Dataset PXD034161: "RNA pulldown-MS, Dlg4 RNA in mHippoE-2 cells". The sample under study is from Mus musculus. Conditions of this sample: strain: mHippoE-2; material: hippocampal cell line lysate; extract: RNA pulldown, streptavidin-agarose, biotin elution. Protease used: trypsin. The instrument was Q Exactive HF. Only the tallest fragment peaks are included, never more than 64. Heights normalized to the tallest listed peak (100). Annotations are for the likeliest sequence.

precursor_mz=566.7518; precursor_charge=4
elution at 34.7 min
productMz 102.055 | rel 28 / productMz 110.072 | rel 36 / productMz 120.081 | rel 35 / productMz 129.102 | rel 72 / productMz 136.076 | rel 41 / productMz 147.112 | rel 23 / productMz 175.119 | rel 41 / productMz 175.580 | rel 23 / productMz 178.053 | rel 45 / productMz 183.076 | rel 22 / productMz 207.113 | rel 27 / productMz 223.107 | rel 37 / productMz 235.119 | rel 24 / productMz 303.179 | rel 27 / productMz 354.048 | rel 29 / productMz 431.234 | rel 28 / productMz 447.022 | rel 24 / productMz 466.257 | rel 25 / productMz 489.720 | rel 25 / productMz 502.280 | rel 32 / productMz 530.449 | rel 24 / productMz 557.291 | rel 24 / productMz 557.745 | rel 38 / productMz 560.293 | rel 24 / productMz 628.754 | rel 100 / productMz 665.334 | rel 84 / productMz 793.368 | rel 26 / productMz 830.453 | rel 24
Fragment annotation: 175.119: y1, 303.179: y2, 431.234: y3, 665.334: y5, 628.754: b10^2+, 560.293: b4-NH3, 102.055: immonium E, 120.081: immonium F, 136.076: immonium Y
Putative peptide: RKEYM(+15.99)DAC(+57.02)GEASGQSFQQR
How sure: high, 90%
Alternatives: none close
Calculated mass: 2262.9746 Da; From protein: Zinc finger CCHC domain-containing protein 8 (Zcchc8, Q9CYA6); Location: 258-276; Stretches of unproven order: R1-E10, A11-Q14, S15-F16